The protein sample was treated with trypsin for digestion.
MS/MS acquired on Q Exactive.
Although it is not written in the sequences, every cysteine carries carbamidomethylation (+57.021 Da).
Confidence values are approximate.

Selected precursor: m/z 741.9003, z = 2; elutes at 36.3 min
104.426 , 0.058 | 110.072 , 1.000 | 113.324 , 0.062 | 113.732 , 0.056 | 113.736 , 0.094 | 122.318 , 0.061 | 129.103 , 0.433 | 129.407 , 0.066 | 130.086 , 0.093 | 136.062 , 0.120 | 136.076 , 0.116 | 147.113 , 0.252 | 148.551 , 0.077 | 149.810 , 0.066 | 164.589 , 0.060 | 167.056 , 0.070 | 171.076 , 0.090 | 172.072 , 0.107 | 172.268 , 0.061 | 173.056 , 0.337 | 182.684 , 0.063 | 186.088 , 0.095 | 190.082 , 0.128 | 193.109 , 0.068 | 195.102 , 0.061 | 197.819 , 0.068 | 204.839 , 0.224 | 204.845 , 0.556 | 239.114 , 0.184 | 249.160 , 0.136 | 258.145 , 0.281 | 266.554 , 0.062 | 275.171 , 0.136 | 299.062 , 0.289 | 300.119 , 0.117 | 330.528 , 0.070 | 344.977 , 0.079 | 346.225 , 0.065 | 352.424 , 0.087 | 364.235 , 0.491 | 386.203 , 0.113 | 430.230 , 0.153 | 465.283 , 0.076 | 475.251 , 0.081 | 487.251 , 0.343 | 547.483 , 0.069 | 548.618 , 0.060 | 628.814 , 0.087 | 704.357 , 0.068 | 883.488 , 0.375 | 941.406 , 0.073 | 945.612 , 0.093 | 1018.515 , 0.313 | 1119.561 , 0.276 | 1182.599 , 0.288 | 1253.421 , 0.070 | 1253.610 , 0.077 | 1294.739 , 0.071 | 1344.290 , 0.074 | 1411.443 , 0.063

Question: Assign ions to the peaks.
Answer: 147.11 [y1], 275.17 [y2], 475.25 [y4], 704.36 [y6], 1018.52 [y9], 1119.56 [y10], 628.81 [y11++], 364.24 [b3], 465.28 [b4], 129.10 [y1-H2O], 130.09 [y1-NH3], 258.15 [y2-NH3], 386.20 [y3-H2O], 346.23 [b3-H2O], 110.07 [imm. H]

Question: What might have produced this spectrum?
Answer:
  LLHTSNITQAEQK (almost certain, 99%)

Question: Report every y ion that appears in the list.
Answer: y1, y2, y4, y6, y9, y10 and y11.

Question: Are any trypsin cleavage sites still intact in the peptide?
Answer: No missed cleavages.

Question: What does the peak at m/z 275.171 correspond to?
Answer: Peak m/z 275.171 -> y2: the last 2 residues (QK), charge 1+.

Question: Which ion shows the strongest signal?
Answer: mz=110.072; ion=imm. H; description=the immonium ion of histidine